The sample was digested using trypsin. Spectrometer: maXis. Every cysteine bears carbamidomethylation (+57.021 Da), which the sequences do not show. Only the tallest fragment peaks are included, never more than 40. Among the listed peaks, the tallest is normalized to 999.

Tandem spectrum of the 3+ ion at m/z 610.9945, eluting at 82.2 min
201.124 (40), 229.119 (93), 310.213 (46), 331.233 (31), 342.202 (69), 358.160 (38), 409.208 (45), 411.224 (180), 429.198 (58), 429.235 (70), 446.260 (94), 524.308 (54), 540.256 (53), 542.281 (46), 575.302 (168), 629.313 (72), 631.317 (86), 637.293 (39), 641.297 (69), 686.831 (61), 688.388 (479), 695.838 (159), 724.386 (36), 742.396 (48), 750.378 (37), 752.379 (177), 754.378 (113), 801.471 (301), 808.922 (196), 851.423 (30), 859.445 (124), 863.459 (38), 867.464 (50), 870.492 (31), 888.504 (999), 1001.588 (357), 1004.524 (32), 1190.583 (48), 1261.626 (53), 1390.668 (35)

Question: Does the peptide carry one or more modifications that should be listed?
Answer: The answer is no.

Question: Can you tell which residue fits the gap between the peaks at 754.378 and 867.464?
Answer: Measured gap 113.086 versus residue mass 113.084: a match to leucine or isoleucine (L/I).

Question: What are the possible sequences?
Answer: ITLLEAADHILTMFDK
Match confidence: confident, 99%

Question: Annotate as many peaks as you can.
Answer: 310.213: b_3-H2O | 409.208: y_3 | 631.317: y_11++ | 641.297: y_5 | 686.831: y_12-H2O++ | 695.838: y_12++ | 752.379: y_13++ | 754.378: y_6 | 808.922: y_14++ | 859.445: y_15++ | 867.464: y_7 | 1004.524: y_8 | 1190.583: y_10 | 1261.626: y_11 | 1390.668: y_12

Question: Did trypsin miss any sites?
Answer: None.

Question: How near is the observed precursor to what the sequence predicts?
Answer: The computed m/z is 610.9939; the error is therefore +1.1 ppm.